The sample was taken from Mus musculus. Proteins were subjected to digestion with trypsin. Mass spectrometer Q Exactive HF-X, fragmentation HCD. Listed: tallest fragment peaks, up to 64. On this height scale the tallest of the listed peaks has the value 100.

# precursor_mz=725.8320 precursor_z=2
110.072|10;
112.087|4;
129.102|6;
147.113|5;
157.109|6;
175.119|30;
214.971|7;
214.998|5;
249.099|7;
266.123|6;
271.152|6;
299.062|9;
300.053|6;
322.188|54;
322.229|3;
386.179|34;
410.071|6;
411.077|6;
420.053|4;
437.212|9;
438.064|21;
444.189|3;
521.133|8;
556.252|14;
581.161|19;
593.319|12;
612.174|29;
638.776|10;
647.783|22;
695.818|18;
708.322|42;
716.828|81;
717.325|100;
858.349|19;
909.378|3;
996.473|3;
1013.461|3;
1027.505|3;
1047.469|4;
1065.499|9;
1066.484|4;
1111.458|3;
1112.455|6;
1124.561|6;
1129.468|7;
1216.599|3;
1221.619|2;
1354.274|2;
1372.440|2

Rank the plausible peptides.
NRDHGYDRDFR
Match confidence: 0.95
Runners-up: n/a

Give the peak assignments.
y1 (175.119), y2 (322.188), y3 (437.212), y4 (593.319), y8 (1065.499), b2 (271.152), b3 (386.179), b7 (858.349), b9 (1129.468), b10++ (638.776), y1-H2O (157.109), y8-H2O (1047.469), b9-H2O (1111.458), b9-NH3 (1112.455), prec-H2O++ (716.828), prec-NH3++ (717.325), Imm-H (110.072), Imm-R-NH3 (112.087)

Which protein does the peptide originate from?
YLP motif-containing protein 1 (Ylpm1, D3YWX2), residues 1351 to 1361.